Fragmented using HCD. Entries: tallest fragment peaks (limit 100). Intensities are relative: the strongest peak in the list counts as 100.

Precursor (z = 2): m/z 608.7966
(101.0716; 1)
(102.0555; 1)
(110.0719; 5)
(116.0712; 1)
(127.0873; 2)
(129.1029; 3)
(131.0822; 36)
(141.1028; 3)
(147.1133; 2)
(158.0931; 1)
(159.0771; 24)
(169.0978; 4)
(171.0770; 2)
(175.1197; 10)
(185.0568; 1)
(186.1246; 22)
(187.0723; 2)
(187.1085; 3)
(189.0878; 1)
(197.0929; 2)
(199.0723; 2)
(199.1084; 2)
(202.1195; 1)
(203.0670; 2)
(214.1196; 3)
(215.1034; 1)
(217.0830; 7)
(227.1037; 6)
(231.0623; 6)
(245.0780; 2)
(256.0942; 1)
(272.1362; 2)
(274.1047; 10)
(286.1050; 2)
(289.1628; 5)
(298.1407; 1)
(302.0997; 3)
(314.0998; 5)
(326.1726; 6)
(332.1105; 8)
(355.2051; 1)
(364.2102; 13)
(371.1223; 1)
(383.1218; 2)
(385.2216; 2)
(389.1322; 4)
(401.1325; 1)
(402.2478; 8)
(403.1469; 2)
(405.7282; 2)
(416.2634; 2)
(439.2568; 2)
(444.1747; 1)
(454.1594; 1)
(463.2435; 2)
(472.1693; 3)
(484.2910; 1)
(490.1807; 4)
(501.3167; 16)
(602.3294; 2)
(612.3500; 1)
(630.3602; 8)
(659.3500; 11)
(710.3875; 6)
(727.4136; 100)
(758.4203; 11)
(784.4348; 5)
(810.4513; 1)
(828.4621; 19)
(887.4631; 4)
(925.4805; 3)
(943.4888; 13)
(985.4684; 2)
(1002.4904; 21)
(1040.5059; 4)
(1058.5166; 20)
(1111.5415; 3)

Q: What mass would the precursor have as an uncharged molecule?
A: A neutral mass of 1215.579 Da follows from (m/z − 1.00728) × 2.

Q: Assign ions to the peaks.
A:
m/z 102.0555: immonium E
m/z 131.0822: a2
m/z 158.0931: y1-NH3
m/z 159.0771: b2
m/z 175.1197: y1
m/z 187.0723: internal-AD
m/z 189.0878: internal-DT-CO
m/z 199.0723: internal-DT-H2O
m/z 199.1084: internal-TP
m/z 203.0670: internal-DD-CO
m/z 217.0830: internal-DT
m/z 227.1037: internal-PE
m/z 231.0623: internal-DD
m/z 256.0942: b3-H2O
m/z 272.1362: y2-NH3
m/z 274.1047: b3
m/z 289.1628: y2
m/z 302.0997: internal-ADD
m/z 314.0998: internal-DDT-H2O
m/z 326.1726: internal-PEV
m/z 332.1105: internal-DDT
m/z 355.2051: y6-H2O^2+
m/z 364.2102: y6^2+
m/z 371.1223: b4-H2O
m/z 385.2216: y3-NH3
m/z 389.1322: b4
m/z 402.2478: y3
m/z 403.1469: internal-ADDT
m/z 405.7282: y7-H2O^2+
m/z 439.2568: internal-PEVL
m/z 463.2435: y8-H2O^2+
m/z 472.1693: b5-H2O
m/z 484.2910: y4-NH3
m/z 490.1807: b5
m/z 501.3167: y4
m/z 612.3500: y5-H2O
m/z 630.3602: y5
m/z 710.3875: y6-NH3
m/z 727.4136: y6
m/z 810.4513: y7-H2O
m/z 828.4621: y7
m/z 925.4805: y8-H2O
m/z 943.4888: y8
m/z 1040.5059: y9-H2O
m/z 1058.5166: y9
m/z 1111.5415: y10-H2O

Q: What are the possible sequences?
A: SADDTPEVLNR (0.99)

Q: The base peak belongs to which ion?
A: You are looking at y6 at m/z 727.4136, which corresponds to the last 6 residues (PEVLNR), charge 1+.

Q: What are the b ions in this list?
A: b2, b3, b4 and b5.

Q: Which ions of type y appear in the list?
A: y1, y2, y3, y4, y5, y6, y7, y8 and y9.